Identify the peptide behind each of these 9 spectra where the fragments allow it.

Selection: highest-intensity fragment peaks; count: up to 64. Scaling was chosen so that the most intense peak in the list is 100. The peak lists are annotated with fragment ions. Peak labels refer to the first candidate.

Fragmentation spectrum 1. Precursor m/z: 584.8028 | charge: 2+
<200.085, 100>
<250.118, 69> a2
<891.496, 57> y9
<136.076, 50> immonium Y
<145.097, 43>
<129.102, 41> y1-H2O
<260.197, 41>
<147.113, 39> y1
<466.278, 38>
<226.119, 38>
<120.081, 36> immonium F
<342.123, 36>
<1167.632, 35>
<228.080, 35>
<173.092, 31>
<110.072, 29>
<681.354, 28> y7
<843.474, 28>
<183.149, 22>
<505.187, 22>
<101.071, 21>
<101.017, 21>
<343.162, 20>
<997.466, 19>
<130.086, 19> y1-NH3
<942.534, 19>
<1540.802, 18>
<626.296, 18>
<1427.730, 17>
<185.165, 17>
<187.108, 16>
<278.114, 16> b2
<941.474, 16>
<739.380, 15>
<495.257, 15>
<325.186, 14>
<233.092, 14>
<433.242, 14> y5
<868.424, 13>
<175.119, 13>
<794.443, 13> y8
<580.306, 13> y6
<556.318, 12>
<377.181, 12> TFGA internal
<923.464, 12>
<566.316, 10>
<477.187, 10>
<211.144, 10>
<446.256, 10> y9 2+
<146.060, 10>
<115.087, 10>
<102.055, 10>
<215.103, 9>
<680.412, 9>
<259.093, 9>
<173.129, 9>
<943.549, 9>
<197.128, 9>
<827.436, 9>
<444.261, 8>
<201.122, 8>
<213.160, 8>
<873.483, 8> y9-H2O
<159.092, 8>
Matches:
  NYPLTFGAGTK: 0.99

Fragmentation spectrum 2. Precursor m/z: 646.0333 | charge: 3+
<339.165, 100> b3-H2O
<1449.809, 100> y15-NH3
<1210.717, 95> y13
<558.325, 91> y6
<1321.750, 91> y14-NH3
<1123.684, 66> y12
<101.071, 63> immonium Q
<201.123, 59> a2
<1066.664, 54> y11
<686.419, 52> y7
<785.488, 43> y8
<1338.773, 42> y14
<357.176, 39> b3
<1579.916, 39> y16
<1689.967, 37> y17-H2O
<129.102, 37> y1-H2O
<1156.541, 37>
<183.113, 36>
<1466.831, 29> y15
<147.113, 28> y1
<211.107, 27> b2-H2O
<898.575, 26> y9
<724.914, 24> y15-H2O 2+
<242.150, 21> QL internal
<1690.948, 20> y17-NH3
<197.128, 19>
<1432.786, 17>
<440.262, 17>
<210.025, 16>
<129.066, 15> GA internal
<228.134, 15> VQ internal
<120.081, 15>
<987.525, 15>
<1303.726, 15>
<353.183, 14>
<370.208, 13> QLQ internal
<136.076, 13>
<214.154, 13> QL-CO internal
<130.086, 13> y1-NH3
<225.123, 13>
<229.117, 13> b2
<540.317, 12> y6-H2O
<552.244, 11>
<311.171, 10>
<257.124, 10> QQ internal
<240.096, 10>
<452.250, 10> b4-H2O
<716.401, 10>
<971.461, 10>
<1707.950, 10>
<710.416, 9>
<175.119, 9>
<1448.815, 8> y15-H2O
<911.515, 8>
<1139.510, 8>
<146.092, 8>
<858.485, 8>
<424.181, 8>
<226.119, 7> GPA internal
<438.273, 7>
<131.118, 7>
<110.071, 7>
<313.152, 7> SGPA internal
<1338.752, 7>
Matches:
  EVQLQQSGPALVKPGASVK: 0.75

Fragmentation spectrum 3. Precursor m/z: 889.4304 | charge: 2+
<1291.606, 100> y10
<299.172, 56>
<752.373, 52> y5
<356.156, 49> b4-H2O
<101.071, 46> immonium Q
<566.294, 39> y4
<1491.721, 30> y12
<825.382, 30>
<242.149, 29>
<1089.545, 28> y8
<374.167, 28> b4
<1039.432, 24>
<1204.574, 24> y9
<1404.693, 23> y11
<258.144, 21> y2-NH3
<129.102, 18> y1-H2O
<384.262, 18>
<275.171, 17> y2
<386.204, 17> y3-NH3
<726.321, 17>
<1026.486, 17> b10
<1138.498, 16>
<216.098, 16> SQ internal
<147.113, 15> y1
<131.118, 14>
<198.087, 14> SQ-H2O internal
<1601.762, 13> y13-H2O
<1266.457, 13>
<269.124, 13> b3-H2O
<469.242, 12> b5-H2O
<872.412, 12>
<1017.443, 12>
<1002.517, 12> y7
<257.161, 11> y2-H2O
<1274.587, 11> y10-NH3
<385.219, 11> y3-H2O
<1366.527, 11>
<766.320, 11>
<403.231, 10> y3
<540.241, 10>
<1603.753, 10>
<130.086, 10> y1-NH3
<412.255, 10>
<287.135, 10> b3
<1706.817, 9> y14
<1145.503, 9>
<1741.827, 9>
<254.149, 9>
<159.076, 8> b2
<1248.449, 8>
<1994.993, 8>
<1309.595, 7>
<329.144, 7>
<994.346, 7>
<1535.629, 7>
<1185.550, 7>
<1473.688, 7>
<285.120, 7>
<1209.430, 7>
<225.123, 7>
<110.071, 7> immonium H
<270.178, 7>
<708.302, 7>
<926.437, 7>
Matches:
  ASQSISDSLHWYQQK: 0.75

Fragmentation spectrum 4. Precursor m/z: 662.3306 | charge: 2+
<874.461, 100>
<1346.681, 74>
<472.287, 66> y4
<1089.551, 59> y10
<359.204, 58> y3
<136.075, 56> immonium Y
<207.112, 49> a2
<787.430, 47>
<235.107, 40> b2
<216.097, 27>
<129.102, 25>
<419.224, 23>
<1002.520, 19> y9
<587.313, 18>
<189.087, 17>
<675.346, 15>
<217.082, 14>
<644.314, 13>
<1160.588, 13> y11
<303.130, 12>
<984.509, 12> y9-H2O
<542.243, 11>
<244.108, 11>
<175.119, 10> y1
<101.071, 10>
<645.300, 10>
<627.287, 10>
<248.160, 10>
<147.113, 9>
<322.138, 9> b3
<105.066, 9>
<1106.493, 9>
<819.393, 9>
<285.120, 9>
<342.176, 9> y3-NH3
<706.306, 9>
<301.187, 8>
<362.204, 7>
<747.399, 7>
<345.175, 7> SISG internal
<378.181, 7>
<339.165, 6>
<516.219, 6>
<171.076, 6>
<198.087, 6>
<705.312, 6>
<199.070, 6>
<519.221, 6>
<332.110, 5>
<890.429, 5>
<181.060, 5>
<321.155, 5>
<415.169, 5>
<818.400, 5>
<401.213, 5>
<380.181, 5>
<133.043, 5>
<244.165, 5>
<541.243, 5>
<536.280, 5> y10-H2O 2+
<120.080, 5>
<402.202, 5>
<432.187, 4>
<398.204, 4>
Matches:
  YASE[Carbamidomethyl]SISGIPSR: 0.70

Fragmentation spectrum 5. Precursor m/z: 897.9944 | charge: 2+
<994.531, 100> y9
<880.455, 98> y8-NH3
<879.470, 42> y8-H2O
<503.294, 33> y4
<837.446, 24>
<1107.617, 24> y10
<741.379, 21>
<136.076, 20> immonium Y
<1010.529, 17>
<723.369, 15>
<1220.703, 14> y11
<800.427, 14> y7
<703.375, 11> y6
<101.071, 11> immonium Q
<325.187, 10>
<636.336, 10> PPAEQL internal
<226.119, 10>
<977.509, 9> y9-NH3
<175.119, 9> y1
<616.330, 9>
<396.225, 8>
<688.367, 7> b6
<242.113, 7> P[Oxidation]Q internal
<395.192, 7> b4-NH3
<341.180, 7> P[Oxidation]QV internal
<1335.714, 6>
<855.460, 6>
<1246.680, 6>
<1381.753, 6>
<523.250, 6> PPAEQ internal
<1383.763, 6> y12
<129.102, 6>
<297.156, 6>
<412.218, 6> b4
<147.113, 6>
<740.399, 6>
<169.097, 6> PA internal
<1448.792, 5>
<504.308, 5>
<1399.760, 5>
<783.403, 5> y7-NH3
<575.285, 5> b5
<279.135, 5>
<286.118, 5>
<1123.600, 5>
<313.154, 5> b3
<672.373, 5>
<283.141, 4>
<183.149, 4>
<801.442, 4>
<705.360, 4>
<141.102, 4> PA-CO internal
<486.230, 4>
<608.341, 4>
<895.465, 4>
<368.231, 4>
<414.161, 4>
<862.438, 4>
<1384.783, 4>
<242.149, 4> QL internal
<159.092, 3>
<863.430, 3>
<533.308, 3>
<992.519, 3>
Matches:
  AP[Oxidation]QVYILPPPAEQLSR: 0.35

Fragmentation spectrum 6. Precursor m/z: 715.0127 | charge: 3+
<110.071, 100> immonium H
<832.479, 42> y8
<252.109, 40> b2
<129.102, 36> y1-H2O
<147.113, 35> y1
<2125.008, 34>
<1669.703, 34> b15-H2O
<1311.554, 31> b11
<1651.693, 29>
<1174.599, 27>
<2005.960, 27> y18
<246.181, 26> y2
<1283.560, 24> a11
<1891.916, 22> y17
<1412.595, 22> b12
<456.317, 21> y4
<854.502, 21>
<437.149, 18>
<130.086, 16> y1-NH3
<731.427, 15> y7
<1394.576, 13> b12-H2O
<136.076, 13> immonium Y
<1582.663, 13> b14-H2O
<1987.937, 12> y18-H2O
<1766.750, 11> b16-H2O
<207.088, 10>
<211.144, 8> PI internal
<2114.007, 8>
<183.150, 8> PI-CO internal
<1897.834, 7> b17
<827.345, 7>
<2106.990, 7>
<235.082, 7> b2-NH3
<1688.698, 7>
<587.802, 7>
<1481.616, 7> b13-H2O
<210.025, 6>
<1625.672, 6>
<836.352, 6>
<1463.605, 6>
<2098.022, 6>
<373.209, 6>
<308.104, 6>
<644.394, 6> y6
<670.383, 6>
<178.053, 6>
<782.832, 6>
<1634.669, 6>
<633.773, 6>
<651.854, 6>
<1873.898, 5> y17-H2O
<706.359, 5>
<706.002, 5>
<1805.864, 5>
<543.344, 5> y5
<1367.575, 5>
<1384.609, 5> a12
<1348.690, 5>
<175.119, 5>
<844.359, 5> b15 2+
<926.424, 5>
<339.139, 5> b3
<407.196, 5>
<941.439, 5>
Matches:
  HNSYTC[Carbamidomethyl]EAT[Dehydrated]HKTSTSPIVK: 0.30
  HNSYT[Dehydrated]C[Carbamidomethyl]EATHKTSTSPIVK: 0.30
  HNSYTC[Carbamidomethyl]E[Dehydrated]ATHKTSTSPIVK: 0.25

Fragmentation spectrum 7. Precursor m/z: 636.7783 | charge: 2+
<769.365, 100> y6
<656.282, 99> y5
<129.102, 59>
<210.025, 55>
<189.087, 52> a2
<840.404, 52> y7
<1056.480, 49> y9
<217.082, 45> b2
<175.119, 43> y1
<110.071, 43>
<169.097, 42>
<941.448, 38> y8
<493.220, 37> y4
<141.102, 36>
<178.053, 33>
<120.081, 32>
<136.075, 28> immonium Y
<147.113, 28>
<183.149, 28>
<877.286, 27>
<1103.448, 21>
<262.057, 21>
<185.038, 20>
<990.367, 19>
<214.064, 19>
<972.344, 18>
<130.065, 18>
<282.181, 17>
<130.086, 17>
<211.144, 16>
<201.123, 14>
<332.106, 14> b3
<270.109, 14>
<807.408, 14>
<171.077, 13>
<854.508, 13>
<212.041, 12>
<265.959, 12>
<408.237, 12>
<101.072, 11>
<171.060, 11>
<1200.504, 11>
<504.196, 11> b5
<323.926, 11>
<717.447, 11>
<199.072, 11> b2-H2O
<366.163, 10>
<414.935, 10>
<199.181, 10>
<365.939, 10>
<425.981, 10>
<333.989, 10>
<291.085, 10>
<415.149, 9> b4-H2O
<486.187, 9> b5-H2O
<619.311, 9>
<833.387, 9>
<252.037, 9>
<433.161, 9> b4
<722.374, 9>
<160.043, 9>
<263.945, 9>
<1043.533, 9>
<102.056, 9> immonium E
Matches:
  SEDTALYSC[Carbamidomethyl]AR: 0.75

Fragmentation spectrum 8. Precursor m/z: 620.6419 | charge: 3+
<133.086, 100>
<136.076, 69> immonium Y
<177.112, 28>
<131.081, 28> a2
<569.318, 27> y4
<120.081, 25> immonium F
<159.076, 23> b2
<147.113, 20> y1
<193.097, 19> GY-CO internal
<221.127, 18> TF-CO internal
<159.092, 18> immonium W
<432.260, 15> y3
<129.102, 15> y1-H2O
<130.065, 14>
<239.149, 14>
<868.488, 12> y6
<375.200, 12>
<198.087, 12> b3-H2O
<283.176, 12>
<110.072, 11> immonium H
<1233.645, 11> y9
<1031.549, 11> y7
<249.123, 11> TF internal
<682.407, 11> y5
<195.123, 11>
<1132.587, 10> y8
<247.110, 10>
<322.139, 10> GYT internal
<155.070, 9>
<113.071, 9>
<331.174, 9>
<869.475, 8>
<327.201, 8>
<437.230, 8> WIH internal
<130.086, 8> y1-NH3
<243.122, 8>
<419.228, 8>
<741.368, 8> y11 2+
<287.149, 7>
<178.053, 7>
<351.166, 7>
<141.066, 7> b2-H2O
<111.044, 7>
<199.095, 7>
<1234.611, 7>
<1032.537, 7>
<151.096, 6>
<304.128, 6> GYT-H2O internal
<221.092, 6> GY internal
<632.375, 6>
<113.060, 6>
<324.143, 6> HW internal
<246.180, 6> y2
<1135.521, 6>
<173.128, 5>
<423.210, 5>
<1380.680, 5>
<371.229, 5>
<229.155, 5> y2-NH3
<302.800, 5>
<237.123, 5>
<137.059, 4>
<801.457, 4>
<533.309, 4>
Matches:
  ASGYTFTTYWIHWVK: 0.75

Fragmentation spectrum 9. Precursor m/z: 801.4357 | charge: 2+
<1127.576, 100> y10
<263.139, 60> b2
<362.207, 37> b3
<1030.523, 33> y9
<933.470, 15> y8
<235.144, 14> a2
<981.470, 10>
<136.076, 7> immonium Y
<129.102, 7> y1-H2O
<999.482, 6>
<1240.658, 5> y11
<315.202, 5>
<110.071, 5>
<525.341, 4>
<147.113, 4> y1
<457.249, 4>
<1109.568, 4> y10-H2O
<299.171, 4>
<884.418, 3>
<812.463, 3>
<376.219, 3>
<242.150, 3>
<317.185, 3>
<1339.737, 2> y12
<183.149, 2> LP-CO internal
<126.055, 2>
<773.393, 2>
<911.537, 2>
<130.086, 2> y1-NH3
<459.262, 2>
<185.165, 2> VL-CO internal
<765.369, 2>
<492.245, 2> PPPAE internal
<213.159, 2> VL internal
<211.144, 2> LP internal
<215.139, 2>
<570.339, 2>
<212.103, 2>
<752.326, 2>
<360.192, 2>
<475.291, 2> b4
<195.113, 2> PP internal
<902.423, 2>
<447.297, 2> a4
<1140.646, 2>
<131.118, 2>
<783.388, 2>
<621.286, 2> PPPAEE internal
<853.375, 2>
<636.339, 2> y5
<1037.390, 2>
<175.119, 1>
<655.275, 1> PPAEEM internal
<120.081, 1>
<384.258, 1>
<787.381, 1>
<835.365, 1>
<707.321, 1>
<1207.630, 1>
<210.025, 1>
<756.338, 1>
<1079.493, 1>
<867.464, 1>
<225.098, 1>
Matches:
  VYVLPPPAEEMTKK: 0.99

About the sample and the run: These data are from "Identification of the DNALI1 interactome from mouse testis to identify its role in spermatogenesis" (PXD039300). The specimen is from Mus musculus. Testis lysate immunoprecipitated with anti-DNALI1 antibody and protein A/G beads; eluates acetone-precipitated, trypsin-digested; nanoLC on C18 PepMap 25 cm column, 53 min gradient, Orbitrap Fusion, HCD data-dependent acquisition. The protease here was trypsin. Multiply charged fragments may be listed at their singly charged m/z, since the data were charge-deconvoluted.